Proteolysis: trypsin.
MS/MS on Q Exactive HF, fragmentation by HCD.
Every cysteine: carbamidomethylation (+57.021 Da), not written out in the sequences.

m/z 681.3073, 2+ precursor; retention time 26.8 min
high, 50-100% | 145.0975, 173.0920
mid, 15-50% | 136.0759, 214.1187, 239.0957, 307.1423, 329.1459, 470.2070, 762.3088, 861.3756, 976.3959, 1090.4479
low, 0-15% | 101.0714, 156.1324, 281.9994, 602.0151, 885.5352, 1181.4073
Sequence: TAVNDVYEYCK 99%
Modifications: only the fixed ones
Precursor error: +2.3 ppm
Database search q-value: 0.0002
Observed mass: 1360.600 Da
Termini: one end was not made by the enzyme
Order taken from the database: T1-A2, Y7-E8, C10-K11
Peak annotations: 136.08 imm. Y, 145.10 a2, 173.09 b2, 214.12 int VN, 307.14 y2, 329.15 int VND, 470.21 y3, 762.31 y5, 861.38 y6, 976.40 y7, 1090.45 y8